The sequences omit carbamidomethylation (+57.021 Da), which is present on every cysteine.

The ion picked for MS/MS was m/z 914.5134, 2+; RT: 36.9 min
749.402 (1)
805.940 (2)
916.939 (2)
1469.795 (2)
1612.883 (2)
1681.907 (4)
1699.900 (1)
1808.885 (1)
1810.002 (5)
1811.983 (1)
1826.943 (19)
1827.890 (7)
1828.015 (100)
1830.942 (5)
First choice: KPRPEIFEYSLHLAK (good)
Theoretical neutral mass: 1827.0043 Da
Precursor error: +4.3 ppm
Share of listed intensity explained: 71%
Cleavages seen: 4 of 14
Assignments:
b12(2+) 749.40
b13(2+) 805.94
b14 1681.91
y14 1699.90
precursor 1828.02

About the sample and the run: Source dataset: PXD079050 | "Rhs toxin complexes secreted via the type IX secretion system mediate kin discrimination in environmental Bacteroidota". The specimen is from Chryseobacterium nematophagum. Conditions of this sample: material: culture supernatant (secreted proteins); time: overnight culture; extract: TCA precipitation. Protease used: trypsin. The instrument in this experiment was timsTOF HT.